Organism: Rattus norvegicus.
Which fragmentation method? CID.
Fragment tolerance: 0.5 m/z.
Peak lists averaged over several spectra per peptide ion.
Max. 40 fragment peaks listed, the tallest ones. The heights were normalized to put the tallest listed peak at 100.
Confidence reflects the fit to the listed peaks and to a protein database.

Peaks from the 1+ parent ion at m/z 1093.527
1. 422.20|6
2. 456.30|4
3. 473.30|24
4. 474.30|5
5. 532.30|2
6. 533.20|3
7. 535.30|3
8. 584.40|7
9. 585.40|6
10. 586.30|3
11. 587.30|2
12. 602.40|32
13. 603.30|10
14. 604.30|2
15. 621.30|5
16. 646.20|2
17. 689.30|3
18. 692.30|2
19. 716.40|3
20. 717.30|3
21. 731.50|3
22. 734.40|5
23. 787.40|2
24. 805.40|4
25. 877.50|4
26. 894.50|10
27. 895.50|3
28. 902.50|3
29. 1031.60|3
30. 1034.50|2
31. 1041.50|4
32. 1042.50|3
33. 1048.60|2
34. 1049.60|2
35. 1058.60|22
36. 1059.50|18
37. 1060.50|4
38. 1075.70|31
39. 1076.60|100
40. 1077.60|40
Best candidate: AQYEEIANR (0.99)
Mods: none; Elemental formula: C46H72N14O17; Matched intensity: 54%; Cleavages seen: 3 of 8; Protein: Keratin, type II cytoskeletal 8 (Krt8, Q10758); Location: 265-273
Assigned peaks: 1076.60 -> p-NH3+ | 602.40 -> y5+ | 1075.70 -> p-H2O+ | 473.30 -> y4+ | 894.50 -> y7+ | 474.30 -> y4+ isotope | 716.40 -> b6-H2O+ | 895.50 -> y7+ isotope | 787.40 -> b7-H2O+